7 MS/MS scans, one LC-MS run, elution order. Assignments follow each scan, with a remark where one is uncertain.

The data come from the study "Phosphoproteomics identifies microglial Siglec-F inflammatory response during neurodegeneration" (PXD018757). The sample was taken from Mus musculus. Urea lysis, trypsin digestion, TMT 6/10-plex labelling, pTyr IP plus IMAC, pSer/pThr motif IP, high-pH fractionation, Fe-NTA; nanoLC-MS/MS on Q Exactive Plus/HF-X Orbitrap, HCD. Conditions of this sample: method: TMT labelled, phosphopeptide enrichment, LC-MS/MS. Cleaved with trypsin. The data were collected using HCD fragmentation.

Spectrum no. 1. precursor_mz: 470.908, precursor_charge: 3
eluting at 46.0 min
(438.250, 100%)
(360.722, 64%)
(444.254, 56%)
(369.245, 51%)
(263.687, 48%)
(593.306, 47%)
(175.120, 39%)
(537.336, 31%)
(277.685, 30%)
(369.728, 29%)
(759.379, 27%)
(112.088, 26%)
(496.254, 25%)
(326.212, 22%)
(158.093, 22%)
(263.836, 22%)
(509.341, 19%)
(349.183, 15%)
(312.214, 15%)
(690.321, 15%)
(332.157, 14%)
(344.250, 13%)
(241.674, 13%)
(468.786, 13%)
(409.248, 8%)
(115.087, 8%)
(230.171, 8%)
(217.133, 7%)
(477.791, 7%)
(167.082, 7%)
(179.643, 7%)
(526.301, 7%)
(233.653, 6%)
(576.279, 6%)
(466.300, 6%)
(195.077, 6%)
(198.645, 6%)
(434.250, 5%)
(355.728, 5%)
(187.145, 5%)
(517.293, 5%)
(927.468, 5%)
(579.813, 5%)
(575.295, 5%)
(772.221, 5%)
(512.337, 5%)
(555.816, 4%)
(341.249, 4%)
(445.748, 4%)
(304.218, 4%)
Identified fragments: 175.120 = y1; 349.183 = y3; 496.254 = y4; 593.306 = y5; 277.685 = b3^2+; 326.212 = b4^2+; 158.093 = y1-NH3; 332.157 = y3-NH3; 576.279 = y5-NH3; 759.379 = y7-H3PO4; 927.468 = y9-H3PO4; 466.300 = b2-NH3; 233.653 = b2-NH3^2+; 537.336 = b3-NH3; 360.722 = b5-H3PO4^2+; 409.248 = b6-H3PO4^2+; 526.301 = b8-H3PO4^2+; 438.250 = precursor-H3PO4^3+; 112.088 = R-NH3 immonium; 230.171 = whole tag
Candidate sequences:
  (+229.16)-RPAPS(+79.97)PFSSR, high
Chemical formula: C56[13C]4H97N17[15N]O19P
Matched intensity: 56%
Protein match: Autophagy-related protein 2 homolog B (Atg2b, Q80XK6)
Position in protein: 894-903
Species: Mus musculus
Measured neutral mass: 1409.702 Da

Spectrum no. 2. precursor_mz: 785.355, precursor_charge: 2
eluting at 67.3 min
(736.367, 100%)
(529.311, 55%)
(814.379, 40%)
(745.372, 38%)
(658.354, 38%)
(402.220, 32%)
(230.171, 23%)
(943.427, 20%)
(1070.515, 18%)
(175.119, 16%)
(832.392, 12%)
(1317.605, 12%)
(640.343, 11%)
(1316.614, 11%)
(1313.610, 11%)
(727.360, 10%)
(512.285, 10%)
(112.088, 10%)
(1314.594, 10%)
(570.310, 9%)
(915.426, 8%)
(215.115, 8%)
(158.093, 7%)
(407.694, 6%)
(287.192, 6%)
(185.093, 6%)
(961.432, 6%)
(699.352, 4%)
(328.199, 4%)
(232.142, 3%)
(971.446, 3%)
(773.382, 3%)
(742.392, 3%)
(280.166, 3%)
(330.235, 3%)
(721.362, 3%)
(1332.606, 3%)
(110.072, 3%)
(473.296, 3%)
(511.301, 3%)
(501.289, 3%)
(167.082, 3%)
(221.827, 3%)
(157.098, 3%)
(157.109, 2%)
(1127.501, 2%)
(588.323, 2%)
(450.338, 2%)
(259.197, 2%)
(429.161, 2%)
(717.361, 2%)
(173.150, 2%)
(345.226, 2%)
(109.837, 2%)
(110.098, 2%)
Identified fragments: 175.119 = y1; 232.142 = y2; 345.226 = y3; 529.311 = y5; 658.354 = y6; 773.382 = y7; 287.192 = b1; 402.220 = b2; 501.289 = b3; 157.109 = y1-H2O; 158.093 = y1-NH3; 215.115 = y2-NH3; 328.199 = y3-NH3; 511.301 = y5-H2O; 512.285 = y5-NH3; 640.343 = y6-H2O; 971.446 = y9-H3PO4; 1070.515 = y10-H3PO4; 570.310 = b4-H3PO4; 699.352 = b5-H3PO4; 814.379 = b6-H3PO4; 943.427 = b7-H3PO4; 1127.501 = b9-H3PO4; 259.197 = a1; 473.296 = a3; 736.367 = precursor-H3PO4^2+; 157.098 = int(PS-CO); 167.082 = int(PS-H2O); 185.093 = int(PS); 429.161 = int(DEPS); 112.088 = R-NH3 immonium; 230.171 = whole tag
Candidate sequences:
  (+229.16)-GDVS(+79.97)EDEPSLGR, high
Chemical formula: C58[13C]4H102N16[15N]O28P
Matched intensity: 74%
Protein match: mRNA cap guanine-N(7) methyltransferase (Rnmt, Q9D0L8)
Position in protein: 97-108
Species: Mus musculus
Measured neutral mass: 1568.695 Da

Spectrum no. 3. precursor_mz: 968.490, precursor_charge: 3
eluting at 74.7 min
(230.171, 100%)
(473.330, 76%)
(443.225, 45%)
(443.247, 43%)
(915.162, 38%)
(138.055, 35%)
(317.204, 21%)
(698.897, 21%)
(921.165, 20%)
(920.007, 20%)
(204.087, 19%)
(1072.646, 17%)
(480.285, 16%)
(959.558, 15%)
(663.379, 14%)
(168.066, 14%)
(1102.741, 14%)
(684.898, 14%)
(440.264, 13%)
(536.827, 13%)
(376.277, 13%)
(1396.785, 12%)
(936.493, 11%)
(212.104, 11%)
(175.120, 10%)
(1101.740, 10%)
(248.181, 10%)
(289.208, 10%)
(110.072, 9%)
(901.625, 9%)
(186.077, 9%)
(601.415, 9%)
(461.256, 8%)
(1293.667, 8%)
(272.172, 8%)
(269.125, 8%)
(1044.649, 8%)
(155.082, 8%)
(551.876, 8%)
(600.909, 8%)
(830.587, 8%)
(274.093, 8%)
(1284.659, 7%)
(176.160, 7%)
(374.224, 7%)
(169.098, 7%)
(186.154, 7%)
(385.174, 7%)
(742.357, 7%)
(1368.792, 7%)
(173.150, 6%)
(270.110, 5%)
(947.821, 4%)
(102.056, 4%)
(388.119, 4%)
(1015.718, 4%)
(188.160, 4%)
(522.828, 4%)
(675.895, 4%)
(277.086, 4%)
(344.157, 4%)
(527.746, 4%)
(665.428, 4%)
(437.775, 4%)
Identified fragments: 376.277 = y1; 473.330 = y2; 830.587 = y3; 901.625 = y4; 1101.740 = y6; 600.909 = y7^2+; 665.428 = y8^2+; 317.204 = b1; 374.224 = b2; 461.256 = b3; 443.247 = b3-H2O; 742.357 = b6-H3PO4; 289.208 = a1; 102.056 = E immonium; 230.171 = whole tag; 601.415 = y7^2+ M+1; 1102.741 = y6 M+1
Candidate sequences:
  (+229.16)-SGSPS(+79.97)DNSGAEEM(+15.99)EVSLAK(+229.16)PK(+229.16), low
  (+229.16)-SGS(+79.97)PSDNSGAEEM(+15.99)EVSLAK(+229.16)PK(+229.16), low
  (+229.16)-SGSPSDNS(+79.97)GAEEM(+15.99)EVSLAK(+229.16)PK(+229.16), very low
The fragments leave the site open.
Protein match: RAC-alpha serine/threonine-protein kinase (Akt1, P31750)
Position in protein: 122-142
Species: Mus musculus
Measured neutral mass: 2902.448 Da

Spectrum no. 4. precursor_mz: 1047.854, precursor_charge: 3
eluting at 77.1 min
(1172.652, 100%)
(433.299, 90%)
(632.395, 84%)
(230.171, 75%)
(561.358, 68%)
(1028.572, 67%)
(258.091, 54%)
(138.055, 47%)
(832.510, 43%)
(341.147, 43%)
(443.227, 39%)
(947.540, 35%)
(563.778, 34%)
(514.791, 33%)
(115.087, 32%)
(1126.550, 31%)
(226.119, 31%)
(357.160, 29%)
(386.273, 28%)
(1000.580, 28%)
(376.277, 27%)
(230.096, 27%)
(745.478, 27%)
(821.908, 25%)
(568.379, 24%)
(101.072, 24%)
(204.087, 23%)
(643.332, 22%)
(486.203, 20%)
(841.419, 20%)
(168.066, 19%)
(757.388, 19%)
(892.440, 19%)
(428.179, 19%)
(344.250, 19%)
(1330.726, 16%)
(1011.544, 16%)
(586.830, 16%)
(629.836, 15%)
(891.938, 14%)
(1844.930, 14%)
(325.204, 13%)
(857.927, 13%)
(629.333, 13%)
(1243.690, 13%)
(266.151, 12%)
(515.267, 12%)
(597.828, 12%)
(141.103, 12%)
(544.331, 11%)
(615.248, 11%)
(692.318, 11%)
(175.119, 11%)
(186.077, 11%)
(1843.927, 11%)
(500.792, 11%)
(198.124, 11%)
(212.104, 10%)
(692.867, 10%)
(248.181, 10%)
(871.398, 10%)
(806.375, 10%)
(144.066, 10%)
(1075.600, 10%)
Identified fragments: 376.277 = y1; 433.299 = y2; 561.358 = y3; 632.395 = y4; 745.478 = y5; 832.510 = y6; 947.540 = y7; 1075.600 = y8; 1172.652 = y9; 586.830 = y9^2+; 1243.690 = y10; 1330.726 = y11; 386.273 = b1; 1126.550 = b8; 563.778 = b8^2+; 692.318 = b10^2+; 806.375 = b12^2+; 544.331 = y3-NH3; 568.379 = b3-H2O; 1028.572 = b8-H3PO4; 514.791 = b8-H3PO4^2+; 643.332 = b10-H3PO4^2+; 692.867 = b11-H3PO4^2+; 757.388 = b12-H3PO4^2+; 821.908 = b13-H3PO4^2+; 198.124 = int(QP-CO); 226.119 = int(QP); 230.096 = int(PC(+57.02)-CO); 258.091 = int(PC(+57.02)); 341.147 = int(PQD); 357.160 = int(PC(+57.02)V); 428.179 = int(PQDS); 486.203 = int(PC(+57.02)VE); 615.248 = int(PC(+57.02)VEE); 101.072 = Q immonium; 230.171 = whole tag
Candidate sequences:
  (+229.16)-RISSSS(+79.97)AQPC(+57.02)VEEASAPQDSLAQGK(+229.16), very low
  (+229.16)-RISSS(+79.97)SAQPC(+57.02)VEEASAPQDSLAQGK(+229.16), very low
  (+229.16)-RIS(+79.97)SSSAQPC(+57.02)VEEASAPQDSLAQGK(+229.16), very low
  (+229.16)-RISS(+79.97)SSAQPC(+57.02)VEEASAPQDSLAQGK(+229.16), very low
The fragments leave the site open.
Protein match: Probable helicase with zinc finger domain (Helz, Q6DFV5)
Position in protein: 1783-1807
Species: Mus musculus
Measured neutral mass: 3140.540 Da

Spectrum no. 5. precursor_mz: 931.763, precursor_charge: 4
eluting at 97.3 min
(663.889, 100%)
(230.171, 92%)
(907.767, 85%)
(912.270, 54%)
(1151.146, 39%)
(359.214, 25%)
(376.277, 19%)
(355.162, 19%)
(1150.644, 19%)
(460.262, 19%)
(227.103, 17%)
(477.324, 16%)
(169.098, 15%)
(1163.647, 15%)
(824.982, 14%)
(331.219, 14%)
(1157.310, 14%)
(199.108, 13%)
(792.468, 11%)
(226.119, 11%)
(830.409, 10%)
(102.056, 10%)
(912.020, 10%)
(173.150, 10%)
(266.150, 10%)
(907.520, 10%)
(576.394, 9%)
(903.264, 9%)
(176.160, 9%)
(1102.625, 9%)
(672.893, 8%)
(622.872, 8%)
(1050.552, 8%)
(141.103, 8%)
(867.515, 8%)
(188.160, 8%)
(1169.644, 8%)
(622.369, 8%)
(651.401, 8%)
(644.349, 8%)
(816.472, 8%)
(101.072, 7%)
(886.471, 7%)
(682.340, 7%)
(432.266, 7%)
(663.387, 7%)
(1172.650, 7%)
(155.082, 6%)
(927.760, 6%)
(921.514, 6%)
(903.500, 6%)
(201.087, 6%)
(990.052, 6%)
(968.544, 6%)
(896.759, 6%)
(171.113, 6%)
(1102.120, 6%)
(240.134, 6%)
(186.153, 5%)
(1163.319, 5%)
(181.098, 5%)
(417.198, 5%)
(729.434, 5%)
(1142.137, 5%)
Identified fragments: 376.277 = y1; 477.324 = y2; 576.394 = y3; 792.468 = y5; 921.514 = y6; 1050.552 = y7; 1163.647 = y8; 824.982 = y10^2+; 968.544 = y13^2+; 1102.120 = y16^2+; 1150.644 = y17^2+; 359.214 = b1; 460.262 = b2; 644.349 = b4; 886.471 = b6; 622.369 = b7^2+; 903.500 = y6-H2O; 816.472 = y10-NH3^2+; 1142.137 = y17-NH3^2+; 663.889 = b8-H3PO4^2+; 331.219 = a1; 432.266 = a2; 266.150 = int(PPA); 417.198 = int(SEVT); 729.434 = int(K(+229.16)LEE); 101.072 = Q immonium; 102.056 = E immonium; 230.171 = whole tag; 622.872 = b7^2+ M+1; 1102.625 = y16^2+ M+1; 1151.146 = y17^2+ M+1
Candidate sequences:
  (+229.16)-ETPSIEK(+229.16)T(+79.97)PPAVATDQK(+229.16)LEESEVTK(+229.16), high
Chemical formula: C149[13C]16H276N33[15N]4O56P
Matched intensity: 56%
Protein match: Protein piccolo (Pclo, Q9QYX7)
Position in protein: 1113-1137
Species: Mus musculus
Measured neutral mass: 3723.023 Da

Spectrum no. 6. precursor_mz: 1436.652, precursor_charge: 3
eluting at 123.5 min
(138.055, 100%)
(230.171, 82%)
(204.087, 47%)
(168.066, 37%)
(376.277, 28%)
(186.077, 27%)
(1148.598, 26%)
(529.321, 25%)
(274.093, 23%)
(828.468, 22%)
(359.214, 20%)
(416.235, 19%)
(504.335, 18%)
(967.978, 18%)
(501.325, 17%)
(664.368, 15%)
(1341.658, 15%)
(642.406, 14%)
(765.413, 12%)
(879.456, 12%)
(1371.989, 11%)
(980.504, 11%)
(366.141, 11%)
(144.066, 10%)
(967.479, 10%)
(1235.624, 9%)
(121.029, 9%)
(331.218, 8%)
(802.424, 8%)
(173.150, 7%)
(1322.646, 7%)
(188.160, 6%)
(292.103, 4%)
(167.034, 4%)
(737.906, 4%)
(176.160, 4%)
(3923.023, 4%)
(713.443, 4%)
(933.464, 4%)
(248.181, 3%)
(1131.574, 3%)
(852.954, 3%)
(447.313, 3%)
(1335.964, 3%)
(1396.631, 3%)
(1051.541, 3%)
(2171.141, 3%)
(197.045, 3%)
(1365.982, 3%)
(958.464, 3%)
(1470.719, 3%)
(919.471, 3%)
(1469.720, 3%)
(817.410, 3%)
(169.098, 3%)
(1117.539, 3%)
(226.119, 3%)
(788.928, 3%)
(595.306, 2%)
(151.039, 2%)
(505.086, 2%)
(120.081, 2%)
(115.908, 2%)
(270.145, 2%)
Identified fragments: 376.277 = y1; 447.313 = y2; 504.335 = y3; 664.368 = y4; 765.413 = y5; 879.456 = y6; 980.504 = y7; 1051.541 = y8; 1148.598 = y9; 1235.624 = y10; 1322.646 = y11; 1469.720 = y12; 359.214 = b1; 416.235 = b2; 529.321 = b3; 642.406 = b4; 713.443 = b5; 828.468 = b6; 1117.539 = b8; 737.906 = b9^2+; 802.424 = b10^2+; 852.954 = b11^2+; 1131.574 = y9-NH3; 967.479 = b13-H3PO4^2+; 331.218 = a1; 501.325 = a3; 270.145 = int(PAT); 120.081 = F immonium; 230.171 = whole tag; 967.978 = b13-H3PO4^2+ M+1; 1470.719 = y12 M+1
Candidate sequences:
  (+229.16)-EGILADC(+57.02)EK(+229.16)ETC(+57.02)S(+79.97)PVS(+79.97)EGEEFSSPATNTC(+57.02)GAK(+229.16), fairly high
Chemical formula: C164[13C]12H284N41[15N]3O70P2S3
Matched intensity: 53%
Protein match: Solute carrier family 7 member 14 (Slc7a14, Q8BXR1)
Position in protein: 453-484
Species: Mus musculus
Measured neutral mass: 4306.934 Da

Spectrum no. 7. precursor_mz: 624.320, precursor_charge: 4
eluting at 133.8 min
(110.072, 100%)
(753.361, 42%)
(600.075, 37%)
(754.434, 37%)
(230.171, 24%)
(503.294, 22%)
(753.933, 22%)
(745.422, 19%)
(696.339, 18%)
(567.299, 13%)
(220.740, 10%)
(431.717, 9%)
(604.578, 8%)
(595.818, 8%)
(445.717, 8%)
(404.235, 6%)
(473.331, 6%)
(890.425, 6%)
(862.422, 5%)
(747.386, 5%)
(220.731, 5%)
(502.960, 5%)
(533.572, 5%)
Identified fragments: 473.331 = y2; 404.235 = b2; 567.299 = b3; 696.339 = b4; 753.361 = b5; 890.425 = b6; 445.717 = b6^2+; 753.933 = y11-H3PO4^2+; 862.422 = a6; 110.072 = H immonium; 230.171 = whole tag; 754.434 = y11-H3PO4^2+ M+1
Candidate sequences:
  (+229.16)-SSYEGHPLSEERRPS(+79.97)PK(+229.16), low
  (+229.16)-SSYEGHPLS(+79.97)EERRPSPK(+229.16), very low
The fragments leave the site open.
Protein match: Secretogranin-1 (Chgb, P16014)
Position in protein: 300-316
Species: Mus musculus
Measured neutral mass: 2493.251 Da